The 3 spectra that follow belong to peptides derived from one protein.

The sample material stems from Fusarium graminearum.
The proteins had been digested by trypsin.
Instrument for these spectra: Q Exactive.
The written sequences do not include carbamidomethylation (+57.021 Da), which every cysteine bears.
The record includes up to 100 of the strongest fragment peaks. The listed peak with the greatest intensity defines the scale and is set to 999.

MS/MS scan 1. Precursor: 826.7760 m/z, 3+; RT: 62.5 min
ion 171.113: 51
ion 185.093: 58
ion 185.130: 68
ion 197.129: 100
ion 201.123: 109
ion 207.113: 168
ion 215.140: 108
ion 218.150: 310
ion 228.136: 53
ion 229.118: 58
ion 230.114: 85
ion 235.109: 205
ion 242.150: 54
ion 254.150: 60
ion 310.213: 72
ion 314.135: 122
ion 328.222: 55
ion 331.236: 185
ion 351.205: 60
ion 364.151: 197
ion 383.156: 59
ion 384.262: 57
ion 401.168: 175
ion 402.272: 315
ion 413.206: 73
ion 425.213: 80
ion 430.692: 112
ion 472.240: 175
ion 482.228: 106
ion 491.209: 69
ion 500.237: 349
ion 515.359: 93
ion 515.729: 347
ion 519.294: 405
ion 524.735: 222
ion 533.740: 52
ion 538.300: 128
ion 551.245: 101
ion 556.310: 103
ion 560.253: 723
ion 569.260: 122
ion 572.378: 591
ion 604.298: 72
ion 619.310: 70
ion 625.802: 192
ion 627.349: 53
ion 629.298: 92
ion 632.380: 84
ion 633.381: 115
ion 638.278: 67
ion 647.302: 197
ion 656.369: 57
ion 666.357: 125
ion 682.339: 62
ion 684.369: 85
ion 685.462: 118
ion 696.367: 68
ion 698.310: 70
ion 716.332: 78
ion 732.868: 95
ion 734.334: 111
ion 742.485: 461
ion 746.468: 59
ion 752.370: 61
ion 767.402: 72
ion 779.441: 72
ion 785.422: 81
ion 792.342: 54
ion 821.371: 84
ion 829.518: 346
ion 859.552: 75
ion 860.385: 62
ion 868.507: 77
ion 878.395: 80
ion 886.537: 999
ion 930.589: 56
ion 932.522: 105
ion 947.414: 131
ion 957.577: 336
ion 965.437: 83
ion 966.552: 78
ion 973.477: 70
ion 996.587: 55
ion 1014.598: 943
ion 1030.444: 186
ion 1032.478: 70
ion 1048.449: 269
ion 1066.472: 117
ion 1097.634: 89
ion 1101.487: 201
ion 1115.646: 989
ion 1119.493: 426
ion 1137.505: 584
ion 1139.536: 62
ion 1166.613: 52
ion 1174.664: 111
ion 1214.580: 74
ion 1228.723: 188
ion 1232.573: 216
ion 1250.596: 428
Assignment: SPTDVFSSGSTALITGAGSGIGLAIAK
Match probability: 0.98
Identified fragments: 171.113: internal GI, 185.093: b2, 185.130: internal AL, 197.129: internal IT-18, 201.123: y2-17, 215.140: internal IT, 218.150: y2, 228.136: internal GIG, 230.114: internal TGA, 242.150: internal GLA, 310.213: internal LIT-18, 314.135: internal PTD, 328.222: internal LIT, 331.236: y3, 383.156: b4-18, 384.262: y4-18, 401.168: b4, 402.272: y4, 413.206: internal PTDV, 472.240: a5, 482.228: b5-18, 500.237: b5, 515.359: y5, 572.378: y6, 619.310: a6, 629.298: b6-18, 647.302: b6, 685.462: y7, 716.332: b7-18, 734.334: b7, 742.485: y8, 821.371: b8, 829.518: y9, 860.385: b9-18, 878.395: b9, 886.537: y10, 947.414: b10-18, 957.577: y11, 996.587: y12-18, 1014.598: y12, 1066.472: b11, 1097.634: y13-18, 1115.646: y13, 1119.493: b12-18, 1137.505: b12, 1228.723: y14, 1232.573: b13-18, 1250.596: b13
Probably co-isolated: YAEIDEAILLPAFGK, 2+, precursor 825.45. Ions: 235.109: b2, 351.205: y3, 364.151: b3, 519.294: y5, 632.380: y6, 792.342: b7

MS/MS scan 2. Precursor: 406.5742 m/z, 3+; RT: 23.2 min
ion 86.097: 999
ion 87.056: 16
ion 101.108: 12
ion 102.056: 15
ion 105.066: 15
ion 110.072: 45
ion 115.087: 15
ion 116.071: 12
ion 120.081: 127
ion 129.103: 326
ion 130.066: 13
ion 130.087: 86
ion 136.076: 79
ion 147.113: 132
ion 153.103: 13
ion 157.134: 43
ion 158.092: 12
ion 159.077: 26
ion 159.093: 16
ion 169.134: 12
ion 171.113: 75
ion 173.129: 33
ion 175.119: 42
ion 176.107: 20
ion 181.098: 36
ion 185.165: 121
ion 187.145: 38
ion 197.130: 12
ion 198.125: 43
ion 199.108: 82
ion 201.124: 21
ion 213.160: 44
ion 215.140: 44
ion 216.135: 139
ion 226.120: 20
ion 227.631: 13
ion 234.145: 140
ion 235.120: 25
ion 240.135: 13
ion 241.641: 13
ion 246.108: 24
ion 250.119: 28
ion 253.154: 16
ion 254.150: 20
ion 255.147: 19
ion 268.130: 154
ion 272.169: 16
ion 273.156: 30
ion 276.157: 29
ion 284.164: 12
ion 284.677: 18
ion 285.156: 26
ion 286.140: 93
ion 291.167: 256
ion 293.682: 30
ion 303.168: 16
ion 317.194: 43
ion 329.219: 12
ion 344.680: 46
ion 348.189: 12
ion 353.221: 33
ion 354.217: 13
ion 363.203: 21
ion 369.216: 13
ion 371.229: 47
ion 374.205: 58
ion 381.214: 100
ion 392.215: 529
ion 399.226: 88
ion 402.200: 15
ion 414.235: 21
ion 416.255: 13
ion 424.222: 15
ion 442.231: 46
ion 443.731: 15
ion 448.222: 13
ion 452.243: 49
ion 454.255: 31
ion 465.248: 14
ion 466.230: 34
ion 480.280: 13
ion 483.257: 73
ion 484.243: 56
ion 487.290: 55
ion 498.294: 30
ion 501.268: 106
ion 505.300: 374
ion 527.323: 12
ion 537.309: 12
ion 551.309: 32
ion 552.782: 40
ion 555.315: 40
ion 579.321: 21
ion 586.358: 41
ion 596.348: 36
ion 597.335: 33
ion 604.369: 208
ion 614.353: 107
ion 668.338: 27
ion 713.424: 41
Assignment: SKPTSIVITGSK
Match probability: 0.99
Identified fragments: 86.097: Imm-L/I, 101.108: Imm-K, 129.103: y1-18, 130.087: y1-17, 147.113: y1, 159.077: internal TG, 173.129: internal SI-28, 185.165: internal IV-28, 187.145: internal IT-28, 197.130: internal IT-18, 198.125: b2-18, 199.108: b2-17, 201.124: internal SI, 213.160: internal IV, 215.140: internal IT, 216.135: b2, 234.145: y2, 246.108: internal TGS, 253.154: y5^2, 268.130: internal PTS-18, 273.156: y3-18, 286.140: internal PTS, 291.167: y3, 293.682: y6-18^2, 371.229: internal VITG, 374.205: y4-18, 392.215: y4, 399.226: internal PTSI, 414.235: b4, 483.257: b5-18, 484.243: b5-17, 487.290: y5-18, 498.294: internal PTSIV, 501.268: b5, 505.300: y5, 586.358: y6-18, 596.348: b6-18, 604.369: y6, 614.353: b6, 713.424: b7

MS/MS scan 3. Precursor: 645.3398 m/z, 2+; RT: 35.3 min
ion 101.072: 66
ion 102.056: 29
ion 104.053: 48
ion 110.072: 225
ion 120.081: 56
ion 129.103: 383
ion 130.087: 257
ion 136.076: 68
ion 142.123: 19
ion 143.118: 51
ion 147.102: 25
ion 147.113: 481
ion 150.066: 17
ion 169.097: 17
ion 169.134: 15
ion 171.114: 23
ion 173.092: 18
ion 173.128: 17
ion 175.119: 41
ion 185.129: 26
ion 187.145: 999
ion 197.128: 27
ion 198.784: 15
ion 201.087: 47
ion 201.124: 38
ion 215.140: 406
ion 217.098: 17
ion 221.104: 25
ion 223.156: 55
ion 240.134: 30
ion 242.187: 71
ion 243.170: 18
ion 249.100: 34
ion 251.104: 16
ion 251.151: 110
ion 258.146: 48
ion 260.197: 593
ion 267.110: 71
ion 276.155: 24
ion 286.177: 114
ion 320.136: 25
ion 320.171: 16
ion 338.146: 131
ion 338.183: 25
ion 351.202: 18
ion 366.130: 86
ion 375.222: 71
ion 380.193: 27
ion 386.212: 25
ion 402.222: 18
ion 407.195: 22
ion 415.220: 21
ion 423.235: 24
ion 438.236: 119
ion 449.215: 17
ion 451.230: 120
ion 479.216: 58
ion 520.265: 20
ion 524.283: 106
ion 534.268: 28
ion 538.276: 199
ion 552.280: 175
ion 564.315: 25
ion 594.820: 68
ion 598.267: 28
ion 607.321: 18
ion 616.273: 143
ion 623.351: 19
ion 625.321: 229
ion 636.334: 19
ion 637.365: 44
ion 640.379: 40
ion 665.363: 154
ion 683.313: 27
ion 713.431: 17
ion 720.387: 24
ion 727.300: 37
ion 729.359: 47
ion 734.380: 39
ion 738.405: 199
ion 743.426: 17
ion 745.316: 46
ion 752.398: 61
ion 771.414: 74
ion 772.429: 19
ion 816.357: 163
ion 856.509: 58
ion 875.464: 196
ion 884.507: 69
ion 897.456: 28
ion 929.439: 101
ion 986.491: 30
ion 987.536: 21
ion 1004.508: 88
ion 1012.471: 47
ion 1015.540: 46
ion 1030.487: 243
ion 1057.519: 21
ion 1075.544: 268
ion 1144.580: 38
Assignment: TLAEHLSYDLK
Match probability: 0.99
Identified fragments: 102.056: Imm-E, 110.072: Imm-H, 129.103: y1-18, 130.087: y1-17, 136.076: Imm-Y, 147.113: y1, 173.092: internal AE-28, 173.128: internal LS-28, 185.129: internal LA, 187.145: a2, 197.128: b2-18, 201.087: internal AE, 201.124: internal LS, 215.140: b2, 223.156: internal HL-28, 242.187: y2-18, 243.170: y2-17, 249.100: internal EH-18, 251.104: internal SY, 251.151: internal HL, 260.197: y2, 267.110: internal EH, 286.177: b3, 320.136: internal AEH-18, 320.171: internal HLS-18, 338.146: internal AEH, 338.183: internal HLS, 366.130: internal SYD, 375.222: y3, 380.193: internal EHL, 415.220: b4, 438.236: y7^2, 451.230: internal LAEH, 479.216: internal LSYD, 524.283: a5, 534.268: b5-18, 538.276: y9^2, 552.280: b5, 594.820: y10^2, 625.321: y5, 636.334: precursor-18^2, 637.365: a6, 665.363: b6, 734.380: b7-18, 738.405: y6, 752.398: b7, 875.464: y7, 897.456: b8-18, 986.491: y8-18, 1004.508: y8, 1012.471: b9-18, 1030.487: b9, 1075.544: y9

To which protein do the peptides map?
Uncharacterized protein (FUG_LOCUS211616, A0A2H3GRB1, Gibberella zeae).

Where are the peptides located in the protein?
SPTDVFSSGSTALITGAGSGIGLAIAK (2-28), SKPTSIVITGSK (137-148), TLAEHLSYDLK (169-179).

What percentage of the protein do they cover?
The coverage comes to 50 of 281 residues, or 18%.